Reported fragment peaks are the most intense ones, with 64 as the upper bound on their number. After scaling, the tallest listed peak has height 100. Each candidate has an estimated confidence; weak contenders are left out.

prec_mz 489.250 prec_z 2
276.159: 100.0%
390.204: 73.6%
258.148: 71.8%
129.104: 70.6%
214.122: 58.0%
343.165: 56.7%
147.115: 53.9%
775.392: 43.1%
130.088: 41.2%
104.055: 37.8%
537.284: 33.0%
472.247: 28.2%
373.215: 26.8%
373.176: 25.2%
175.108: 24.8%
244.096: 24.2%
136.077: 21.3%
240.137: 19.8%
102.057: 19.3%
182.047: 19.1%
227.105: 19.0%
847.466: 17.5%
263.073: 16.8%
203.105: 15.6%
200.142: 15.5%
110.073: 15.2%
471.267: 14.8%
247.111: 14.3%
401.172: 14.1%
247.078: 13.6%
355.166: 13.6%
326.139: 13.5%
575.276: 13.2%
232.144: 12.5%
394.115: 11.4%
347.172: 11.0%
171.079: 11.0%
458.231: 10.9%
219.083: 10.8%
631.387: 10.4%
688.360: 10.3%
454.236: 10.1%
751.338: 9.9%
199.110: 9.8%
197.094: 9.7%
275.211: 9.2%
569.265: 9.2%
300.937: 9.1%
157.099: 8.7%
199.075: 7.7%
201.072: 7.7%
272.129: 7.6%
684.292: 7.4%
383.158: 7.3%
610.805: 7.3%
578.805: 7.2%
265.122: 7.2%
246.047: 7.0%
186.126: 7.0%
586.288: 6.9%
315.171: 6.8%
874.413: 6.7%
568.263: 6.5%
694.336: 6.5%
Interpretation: TTSLSDPEK
Confidence in the match: 99%
Modifications: none; Formula: C40H68N10O18; Monoisotopic mass: 976.4713 Da; Share of listed intensity explained: 40%; Bonds covered: 6 of 8; Stretches of unproven order: S5-D6
Peak identities:
mz,ion
276.159,y2+
258.148,y2-H2O+
129.104,y1-H2O+
147.115,y1+
775.392,y7+
130.088,y1-NH3+
472.247,b5-H2O+
373.215,y3+
175.108,a2+
102.057,immonium E
203.105,b2+
575.276,y5+
688.360,y6+
272.129,b3-H2O+

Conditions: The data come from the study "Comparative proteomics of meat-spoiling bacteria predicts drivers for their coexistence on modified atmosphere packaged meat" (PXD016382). Sample details: material: bacterial cells; medium: meat simulation medium; time: exponential growth phase. The protease used was trypsin. Spectra were acquired by HCD fragmentation; the instrument was Q Exactive HF-X.